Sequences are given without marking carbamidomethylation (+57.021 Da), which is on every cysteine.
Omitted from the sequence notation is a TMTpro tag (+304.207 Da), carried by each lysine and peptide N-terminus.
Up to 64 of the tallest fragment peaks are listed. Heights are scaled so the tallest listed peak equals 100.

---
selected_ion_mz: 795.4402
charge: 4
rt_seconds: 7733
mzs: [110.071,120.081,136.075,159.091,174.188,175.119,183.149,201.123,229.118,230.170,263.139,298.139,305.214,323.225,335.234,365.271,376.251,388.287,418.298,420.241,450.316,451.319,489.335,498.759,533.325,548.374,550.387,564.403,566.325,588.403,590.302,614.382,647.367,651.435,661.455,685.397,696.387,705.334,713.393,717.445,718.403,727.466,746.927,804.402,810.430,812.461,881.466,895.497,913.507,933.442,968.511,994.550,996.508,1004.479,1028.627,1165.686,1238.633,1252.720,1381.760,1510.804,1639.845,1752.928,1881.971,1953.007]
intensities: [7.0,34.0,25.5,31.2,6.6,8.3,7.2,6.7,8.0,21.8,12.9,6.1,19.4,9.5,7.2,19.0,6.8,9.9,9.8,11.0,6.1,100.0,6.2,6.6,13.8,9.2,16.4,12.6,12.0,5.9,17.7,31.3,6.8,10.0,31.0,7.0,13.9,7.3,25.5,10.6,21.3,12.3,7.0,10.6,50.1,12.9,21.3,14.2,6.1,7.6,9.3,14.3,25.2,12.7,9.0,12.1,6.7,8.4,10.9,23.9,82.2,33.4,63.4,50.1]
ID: ALVEPTLHSEEELEAIVESALYK (99%)
Elemental formula: C131[13C]14H234N28[15N]4O46 | Calculated monoisotopic mass: 3177.7306 Da | Cleavages seen: 16 of 22 | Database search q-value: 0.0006 | Source protein: Ras and Rab interactor 3 (Rin3, P59729) | Organism: Mus musculus | Order taken from the database: P5-L7, I16-A20
Marked peaks: y1 at 451.319, b12 at 1639.845, b14 at 1881.971, b15 at 1953.007, b13 at 1752.928, y2 at 614.382, immonium Y at 136.075, b11 at 1510.804, cleaved tag at 305.214, y3 at 727.466, b8 at 1165.686, b10 at 1381.760, b4 at 717.445, b7 at 1028.627, b9 at 1252.720, internal VE at 229.118, immonium H at 110.071, b1 at 376.251, internal VE-CO at 201.123, b2 at 489.335, b3 at 588.403

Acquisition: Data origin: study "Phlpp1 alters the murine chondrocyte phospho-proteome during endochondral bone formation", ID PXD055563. The sample was taken from Mus musculus. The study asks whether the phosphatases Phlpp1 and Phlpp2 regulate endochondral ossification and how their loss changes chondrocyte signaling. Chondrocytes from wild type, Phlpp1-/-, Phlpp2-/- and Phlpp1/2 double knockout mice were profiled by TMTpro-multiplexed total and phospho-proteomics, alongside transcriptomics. Sample details: material: chondrocytes; extract: total protein (unenriched); fraction: 12. Digestion of the proteins employed trypsin. The instrument in this experiment was Orbitrap Fusion Lumos.